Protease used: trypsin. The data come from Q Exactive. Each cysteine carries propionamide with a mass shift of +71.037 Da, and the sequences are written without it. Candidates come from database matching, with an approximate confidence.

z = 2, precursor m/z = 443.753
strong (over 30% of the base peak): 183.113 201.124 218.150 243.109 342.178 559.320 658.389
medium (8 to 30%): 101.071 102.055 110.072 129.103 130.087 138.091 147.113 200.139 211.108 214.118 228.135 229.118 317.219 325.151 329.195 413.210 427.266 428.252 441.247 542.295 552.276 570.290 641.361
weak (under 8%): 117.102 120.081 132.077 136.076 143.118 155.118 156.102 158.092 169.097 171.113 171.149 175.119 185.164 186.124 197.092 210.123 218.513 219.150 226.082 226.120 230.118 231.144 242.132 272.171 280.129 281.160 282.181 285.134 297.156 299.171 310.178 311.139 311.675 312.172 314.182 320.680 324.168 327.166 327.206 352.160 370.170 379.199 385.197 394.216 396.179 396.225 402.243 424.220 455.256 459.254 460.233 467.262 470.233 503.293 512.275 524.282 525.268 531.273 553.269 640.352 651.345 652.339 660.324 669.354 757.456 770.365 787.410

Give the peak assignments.
101.07 → Q immonium
102.06 → a1
129.10 → y1-H2O
130.09 → y1-NH3
143.12 → int VA-CO
147.11 → y1
171.11 → int VA
186.12 → int VN-CO
200.14 → y2-H2O
201.12 → a2
211.11 → b2-H2O
214.12 → int VN
218.15 → y2
228.14 → int QV
229.12 → b2
230.12 → b2 iso1
243.11 → int NQ
299.17 → int QVA
310.18 → b3-H2O
317.22 → y3
342.18 → int VNQ
424.22 → b4-H2O
427.27 → y4-H2O
428.25 → y4-NH3
441.25 → int VVNQ
542.30 → y5-NH3
552.28 → b5-H2O
559.32 → y5
570.29 → b5
641.36 → y6-NH3
651.35 → b6-H2O
658.39 → y6
669.35 → b6
757.46 → y7

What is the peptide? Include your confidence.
{"EVVNQVAK": "99%"}

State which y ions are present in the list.
y1, y2, y3, y5, y6 and y7.

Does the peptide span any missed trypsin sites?
There are none.

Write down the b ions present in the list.
b2, b5 and b6.

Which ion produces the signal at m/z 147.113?
You are looking at y1 at m/z 147.113, which corresponds to the last residue (K), charge 1+.